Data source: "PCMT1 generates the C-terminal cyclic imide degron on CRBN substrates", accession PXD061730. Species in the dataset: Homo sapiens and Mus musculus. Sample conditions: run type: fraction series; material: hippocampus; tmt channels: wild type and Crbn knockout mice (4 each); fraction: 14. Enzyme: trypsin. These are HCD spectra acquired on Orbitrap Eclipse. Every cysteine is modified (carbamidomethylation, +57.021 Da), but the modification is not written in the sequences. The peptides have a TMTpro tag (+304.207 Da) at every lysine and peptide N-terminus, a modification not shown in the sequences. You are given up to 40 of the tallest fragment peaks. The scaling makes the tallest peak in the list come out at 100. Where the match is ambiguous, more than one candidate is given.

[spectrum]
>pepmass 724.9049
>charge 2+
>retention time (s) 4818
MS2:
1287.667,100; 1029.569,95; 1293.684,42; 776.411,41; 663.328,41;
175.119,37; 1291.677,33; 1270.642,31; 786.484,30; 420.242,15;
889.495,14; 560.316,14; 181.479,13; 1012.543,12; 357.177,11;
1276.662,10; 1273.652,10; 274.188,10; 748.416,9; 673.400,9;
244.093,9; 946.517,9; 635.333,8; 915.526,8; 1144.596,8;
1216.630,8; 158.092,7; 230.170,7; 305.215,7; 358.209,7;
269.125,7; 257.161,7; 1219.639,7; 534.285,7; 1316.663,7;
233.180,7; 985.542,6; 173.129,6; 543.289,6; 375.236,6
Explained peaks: y(1) (175.119), y(2) (274.188), y(3) (375.236), y(5) (560.316), y(6) (673.400), y(7) (786.484), y(8) (915.526), y(9) (1029.569), b(1) (420.242), b(2) (534.285), b(3) (663.328), b(4) (776.411), b(5) (889.495), b(6) (946.517), y(1)-NH3 (158.092), y(2)-NH3 (257.161), y(3)-NH3 (358.209), y(5)-NH3 (543.289), y(9)-NH3 (1012.543), a(3) (635.333), a(4) (748.416), int(NE) (244.093), int(NEL) (357.177), tag ion (305.215)
What it could be:
  DNELIGQTVR, probability 99%
Elemental formula: C55[13C]7H106N16[15N]2O21
Precursor error: -0.2 ppm
Share of listed intensity explained: 58%
Bond coverage: 9 of 9
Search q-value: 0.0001